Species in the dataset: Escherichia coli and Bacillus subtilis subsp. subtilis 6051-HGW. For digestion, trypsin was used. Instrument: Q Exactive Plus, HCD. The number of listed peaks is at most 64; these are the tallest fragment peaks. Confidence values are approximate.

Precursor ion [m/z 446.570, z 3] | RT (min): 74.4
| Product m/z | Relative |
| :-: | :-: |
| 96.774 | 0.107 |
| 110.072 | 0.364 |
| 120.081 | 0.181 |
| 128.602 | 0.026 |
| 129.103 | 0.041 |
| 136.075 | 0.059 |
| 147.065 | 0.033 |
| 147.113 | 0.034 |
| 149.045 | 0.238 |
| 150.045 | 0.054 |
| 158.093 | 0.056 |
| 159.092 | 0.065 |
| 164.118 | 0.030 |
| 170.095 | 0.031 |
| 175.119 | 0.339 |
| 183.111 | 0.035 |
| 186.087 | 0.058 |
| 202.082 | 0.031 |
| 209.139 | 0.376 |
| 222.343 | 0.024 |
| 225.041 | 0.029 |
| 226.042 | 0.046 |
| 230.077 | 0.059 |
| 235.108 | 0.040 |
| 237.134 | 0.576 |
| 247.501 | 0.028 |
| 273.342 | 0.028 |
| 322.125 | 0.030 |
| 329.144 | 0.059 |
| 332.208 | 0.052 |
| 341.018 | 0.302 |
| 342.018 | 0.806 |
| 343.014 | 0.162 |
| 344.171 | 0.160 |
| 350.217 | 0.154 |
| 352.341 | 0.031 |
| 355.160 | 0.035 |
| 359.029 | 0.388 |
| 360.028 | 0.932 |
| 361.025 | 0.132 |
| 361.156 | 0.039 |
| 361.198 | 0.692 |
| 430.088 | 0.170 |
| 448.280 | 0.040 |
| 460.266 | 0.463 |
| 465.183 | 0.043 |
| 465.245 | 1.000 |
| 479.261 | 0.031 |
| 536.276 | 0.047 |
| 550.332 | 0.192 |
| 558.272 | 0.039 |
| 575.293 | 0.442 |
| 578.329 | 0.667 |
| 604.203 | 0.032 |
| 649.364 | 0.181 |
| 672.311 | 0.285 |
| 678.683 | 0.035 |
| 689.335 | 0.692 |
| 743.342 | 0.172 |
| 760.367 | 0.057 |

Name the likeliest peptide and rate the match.
HVIDIANDVWR (prob. 0.99)

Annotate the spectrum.
175.119 y1; 361.198 y2; 460.266 y3; 575.293 y4; 689.335 y5; 760.367 y6; 237.134 b2; 350.217 b3; 465.245 b4; 578.329 b5; 649.364 b6; 158.093 y1-NH3; 344.171 y2-NH3; 558.272 y4-NH3; 672.311 y5-NH3; 743.342 y6-NH3; 332.208 b3-H2O; 209.139 a2; 550.332 a5; 186.087 int. AN; 202.082 int. ND-CO; 230.077 int. ND; 329.144 int. NDV; 110.072 H immonium; 159.092 W immonium